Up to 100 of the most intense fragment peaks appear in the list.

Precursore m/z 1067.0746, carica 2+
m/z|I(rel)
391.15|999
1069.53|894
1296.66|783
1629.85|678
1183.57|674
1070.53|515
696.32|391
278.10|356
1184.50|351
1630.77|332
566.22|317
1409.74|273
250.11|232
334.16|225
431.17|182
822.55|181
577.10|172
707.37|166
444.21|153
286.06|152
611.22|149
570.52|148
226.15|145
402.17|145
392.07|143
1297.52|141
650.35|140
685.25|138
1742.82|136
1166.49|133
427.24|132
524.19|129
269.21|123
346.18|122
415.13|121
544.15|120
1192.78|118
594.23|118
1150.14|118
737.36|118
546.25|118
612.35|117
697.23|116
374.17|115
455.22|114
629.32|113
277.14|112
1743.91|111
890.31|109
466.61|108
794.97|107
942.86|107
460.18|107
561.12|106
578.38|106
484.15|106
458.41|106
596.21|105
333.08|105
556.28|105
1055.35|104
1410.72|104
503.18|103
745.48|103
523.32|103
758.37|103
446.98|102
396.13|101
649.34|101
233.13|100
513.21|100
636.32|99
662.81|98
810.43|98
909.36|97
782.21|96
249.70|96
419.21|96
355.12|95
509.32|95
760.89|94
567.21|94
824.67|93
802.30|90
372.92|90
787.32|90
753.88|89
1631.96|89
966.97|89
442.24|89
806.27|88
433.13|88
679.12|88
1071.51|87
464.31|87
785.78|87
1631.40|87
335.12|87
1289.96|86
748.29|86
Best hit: NYLIGYLLNPYISLYTGR, probability 99%
Molecular formula: C102H153N23O27
Theoretical neutral mass: 2132.1306 Da
Cleavages seen: 10 of 17
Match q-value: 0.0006
Protein match: Radical SAM (Tery_4964, Q10V46)
Protein's organism: Trichodesmium erythraeum
Observed mass: 2132.135 Da
Stretches of unproven order: N1-Y2, P10-I12, S13-Y15, T16-R18
Annotated peaks:
250.11 a2
278.10 b2
333.08 y3
374.17 b3-NH3
391.15 b3
392.07 b3 13C
544.15 b5-NH3
561.12 b5
696.32 y6
697.23 y6 13C
707.37 b6-NH3
1069.53 y9
1070.53 y9 13C
1183.57 y10
1184.50 y10 13C
1296.66 y11
1297.52 y11 13C
1409.74 y12
1410.72 y12 13C
1629.85 y14
1630.77 y14 13C
1742.82 y15
1743.91 y15 13C

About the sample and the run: In terms of species, the sample is from Trichodesmium erythraeum IMS101. Experimental condition: strain: IMS101. Protein cleavage by trypsin. Analysis was carried out on Orbitrap Fusion. Expect fragment mass errors of up to 0.5 m/z.